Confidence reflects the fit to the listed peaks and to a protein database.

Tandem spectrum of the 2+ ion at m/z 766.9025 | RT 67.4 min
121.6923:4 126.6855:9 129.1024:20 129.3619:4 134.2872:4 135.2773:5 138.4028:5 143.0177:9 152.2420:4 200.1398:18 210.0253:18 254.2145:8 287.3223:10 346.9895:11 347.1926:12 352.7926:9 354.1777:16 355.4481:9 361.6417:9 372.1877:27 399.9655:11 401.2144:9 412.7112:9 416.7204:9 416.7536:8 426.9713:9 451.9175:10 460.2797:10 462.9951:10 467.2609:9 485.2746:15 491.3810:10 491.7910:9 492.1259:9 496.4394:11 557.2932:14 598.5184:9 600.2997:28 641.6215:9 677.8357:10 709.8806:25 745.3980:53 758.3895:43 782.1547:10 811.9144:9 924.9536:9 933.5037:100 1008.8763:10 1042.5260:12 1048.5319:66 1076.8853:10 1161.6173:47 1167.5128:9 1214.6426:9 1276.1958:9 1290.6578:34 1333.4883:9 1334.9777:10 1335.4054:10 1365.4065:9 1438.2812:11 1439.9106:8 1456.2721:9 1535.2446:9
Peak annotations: y1-H2O (129.10), y3 (347.19), b3-H2O (354.18), b3 (372.19), y4 (460.28), y8^2+ (467.26), b4 (485.27), b5 (600.30), y12^2+ (709.88), precursor-NH3^2+ (758.39), y8 (933.50), y9 (1048.53), y10 (1161.62), y11 (1290.66)
Match: (+43.01)-AKEIDPYNVIAEK
Probability correct: 0.85
Not ruled out: none
Modified residues: carbamylation on the N-terminus; Formula: C68H109N17O23; Calculated mass: 1531.7882 Da; Mass error: +1.4 ppm; Matched intensity: 47%; Backbone bonds with an ion: 7 of 12; Organism: Dehalococcoides mccartyi; Measured neutral mass: 1531.790 Da; Order taken from the database: P6-V9, A11-K13

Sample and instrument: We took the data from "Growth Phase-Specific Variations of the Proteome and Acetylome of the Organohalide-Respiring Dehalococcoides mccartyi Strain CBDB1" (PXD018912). This one is from Dehalococcoides mccartyi CBDB1. The sample: strain: CBDB1; material: cells; medium: carbonate-buffered synthetic medium with acetate, hydrogen and 1,2,3-trichlorobenzene. Digested with trypsin.